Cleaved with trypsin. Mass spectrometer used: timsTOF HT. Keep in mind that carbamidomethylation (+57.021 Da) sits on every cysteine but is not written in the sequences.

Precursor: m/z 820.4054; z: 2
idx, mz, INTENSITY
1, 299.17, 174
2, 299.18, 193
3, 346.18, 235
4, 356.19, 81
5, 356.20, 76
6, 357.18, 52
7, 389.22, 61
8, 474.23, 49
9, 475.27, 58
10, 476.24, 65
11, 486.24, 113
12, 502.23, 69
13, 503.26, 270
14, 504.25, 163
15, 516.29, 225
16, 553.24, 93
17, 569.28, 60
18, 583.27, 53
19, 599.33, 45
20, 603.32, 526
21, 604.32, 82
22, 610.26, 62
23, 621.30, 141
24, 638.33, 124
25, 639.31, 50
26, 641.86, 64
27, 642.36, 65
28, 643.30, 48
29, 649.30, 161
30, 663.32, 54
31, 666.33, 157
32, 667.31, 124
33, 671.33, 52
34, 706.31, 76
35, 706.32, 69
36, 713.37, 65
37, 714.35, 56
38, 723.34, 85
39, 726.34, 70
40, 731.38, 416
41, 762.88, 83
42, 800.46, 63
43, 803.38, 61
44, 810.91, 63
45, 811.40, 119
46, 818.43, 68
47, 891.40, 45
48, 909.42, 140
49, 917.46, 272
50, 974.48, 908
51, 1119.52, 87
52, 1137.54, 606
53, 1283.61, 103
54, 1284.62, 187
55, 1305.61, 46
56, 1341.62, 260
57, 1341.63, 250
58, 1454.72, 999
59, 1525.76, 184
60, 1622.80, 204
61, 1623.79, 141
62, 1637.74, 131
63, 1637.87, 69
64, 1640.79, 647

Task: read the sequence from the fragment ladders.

The 2+ precursor at m/z 820.4054 corresponds to a neutral mass of 1638.796 Da.

Reading the y ions from the C-terminus, with water plus a proton (19.018) as the start:
y ion 346.18: +327.16 = an unresolved gap
y ion 516.29: +170.11 = possibly A + V, or G + L/I
y ion 603.32: +87.03 = S
y ion 731.38: +128.06 = Q
y ion 917.46: +186.08 = W
y ion 974.48: +57.02 = G
y ion 1137.54: +163.06 = Y
y ion 1284.62: +147.08 = F
y ion 1341.63: +57.01 = G
y ion 1454.72: +113.09 = L/I
y ion 1525.76: +71.04 = A
Step from the last y ion to MH+: 114.04 = N

b fragments, read from the N-terminus, starting with one proton (1.007):
b ion 299.17: +298.16 = an unresolved gap
b ion 356.19: +57.02 = G
b ion 503.26: +147.07 = F
b ion 666.33: +163.07 = Y
b ion 723.34: +57.01 = G
b ion 909.42: +186.08 = W

Together the steps give NALGFYGWQS[170.11 Da][327.16 Da], with each open stretch written as its mass. I and L are not distinguished.

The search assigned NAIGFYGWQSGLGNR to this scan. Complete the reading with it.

170.11 Da is GL, whose residues add up to 170.106.
327.16 Da is GNR, whose residues add up to 327.166.
Its calculated mass is 1638.790 Da, and the precursor gives 1638.796.

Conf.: firm
Annotated peaks: y3 = 346.18; y5 = 516.29; y6 = 603.32; y7 = 731.38; y8 = 917.46; y9 = 974.48; y10 = 1137.54; y10^2 = 569.28; y11 = 1284.62; y12 = 1341.63; y12^2 = 671.33; y13 = 1454.72; y14 = 1525.76; b3 = 299.17; b4 = 356.19; b5 = 503.26; b6 = 666.33; b7 = 723.34; b8 = 909.42; y7-18 = 713.37; y7-17 = 714.35; y10-18 = 1119.52; b5-17 = 486.24; b6-17 = 649.30; b7-17 = 706.32; a5 = 475.27; a6 = 638.33; precursor-18^2 = 811.40; internal-AIGF = 389.22